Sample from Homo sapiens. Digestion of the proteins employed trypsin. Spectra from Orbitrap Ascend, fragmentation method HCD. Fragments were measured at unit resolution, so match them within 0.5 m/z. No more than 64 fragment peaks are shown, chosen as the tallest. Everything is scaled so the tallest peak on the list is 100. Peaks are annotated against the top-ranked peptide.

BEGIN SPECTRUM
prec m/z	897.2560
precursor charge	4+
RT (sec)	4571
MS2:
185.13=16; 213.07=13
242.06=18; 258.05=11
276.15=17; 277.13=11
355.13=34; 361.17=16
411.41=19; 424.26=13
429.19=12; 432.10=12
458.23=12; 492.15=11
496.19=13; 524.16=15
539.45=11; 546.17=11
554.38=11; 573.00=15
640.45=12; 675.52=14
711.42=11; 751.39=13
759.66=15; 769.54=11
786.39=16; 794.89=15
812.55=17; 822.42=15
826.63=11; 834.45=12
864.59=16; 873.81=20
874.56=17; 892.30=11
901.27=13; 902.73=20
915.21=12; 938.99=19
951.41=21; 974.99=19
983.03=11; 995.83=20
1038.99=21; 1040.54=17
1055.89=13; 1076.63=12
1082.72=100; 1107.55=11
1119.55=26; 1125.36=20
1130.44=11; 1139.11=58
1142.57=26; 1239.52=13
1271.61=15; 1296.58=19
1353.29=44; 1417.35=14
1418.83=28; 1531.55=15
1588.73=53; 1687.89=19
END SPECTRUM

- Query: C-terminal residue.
  Arginine, symbol R.

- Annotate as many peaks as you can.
  y1 +R(+10.01) at 185.13 | y3 +LL at 411.41 | y7 at 711.42 | y14++ at 769.54 | y16++ +PL at 874.56 | y17++ +E at 938.99 | y18++ +L at 995.83 | y19++ +S at 1038.99 | y20++ +S at 1082.72 | y21++ +L at 1139.11 | y23++ +SI at 1239.52 | y24++ +D at 1296.58 | y25++ +L at 1353.29 | y25+++ at 902.73 | y26++ +Q at 1417.35 | y27+++ +L at 983.03 | y31++ at 1687.89 | y31+++ at 1125.36 | b2 +VL at 213.07 | b6 at 640.45 | b30++ at 1588.73 | y11-H2O or y31-H2O+++ at 1119.55

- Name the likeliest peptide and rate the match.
  VLQEGLLQLDSILSSLEPLHR(+10.01)PIESPGGSVLLR(+10.01)
P(correct): 99%

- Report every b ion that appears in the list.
  b2, b6 and b30.

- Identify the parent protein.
  E3 ubiquitin-protein ligase HUWE1 (HUWE1, Q7Z6Z7), residues 840 to 872.